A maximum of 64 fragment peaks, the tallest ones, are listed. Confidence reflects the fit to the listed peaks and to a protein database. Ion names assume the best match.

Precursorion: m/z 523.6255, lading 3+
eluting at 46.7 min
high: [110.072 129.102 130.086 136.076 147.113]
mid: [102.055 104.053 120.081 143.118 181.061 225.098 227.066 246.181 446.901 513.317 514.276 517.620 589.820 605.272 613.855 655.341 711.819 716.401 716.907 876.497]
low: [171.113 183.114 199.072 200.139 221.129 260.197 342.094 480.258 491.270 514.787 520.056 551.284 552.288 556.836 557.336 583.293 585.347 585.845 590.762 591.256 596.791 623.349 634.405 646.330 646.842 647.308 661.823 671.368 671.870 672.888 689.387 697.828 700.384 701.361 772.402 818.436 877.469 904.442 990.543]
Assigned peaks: 147.113 y(1) +K, 260.197 y(2) +I, 877.469 y(8), 990.543 y(9) +I, 623.349 y(12)(2+) +GVV, 672.888 y(13)(2+) +V, 716.401 y(14)(2+) +S, 225.098 b(2) +HS, 480.258 b(5) +VGV, 589.820 b(12)(2+), 655.341 b(13)(2+) +M, 129.102 y(1)-H2O, 130.086 y(1)-NH3, 646.330 y(6)-H2O, 647.308 y(6)-NH3, 585.845 y(11)-H2O(2+), 517.620 parent-H2O(3+), 143.118 int. IG-CO, 171.113 int. IG, 102.055 imm E, 104.053 imm M, 110.072 imm H, 716.907 y(14)(2+) isotope
Shortlist:
#1 HSVGVVIGRSGEMIK: very high, 99%
Formula: C67H117N21O20S | Calculated monoisotopic mass: 1567.8504 Da | Precursor error: +2.7 ppm | Share of listed intensity explained: 58% | Bonds covered: 9 of 14 | Organism: Mus musculus | Order taken from the database: G4-V5, G8-E12

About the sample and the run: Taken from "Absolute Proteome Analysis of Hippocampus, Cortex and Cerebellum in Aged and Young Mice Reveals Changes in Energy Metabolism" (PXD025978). Sample source (organism): Mus musculus. Enzyme: trypsin. MS/MS on Q Exactive HF, fragmentation by HCD.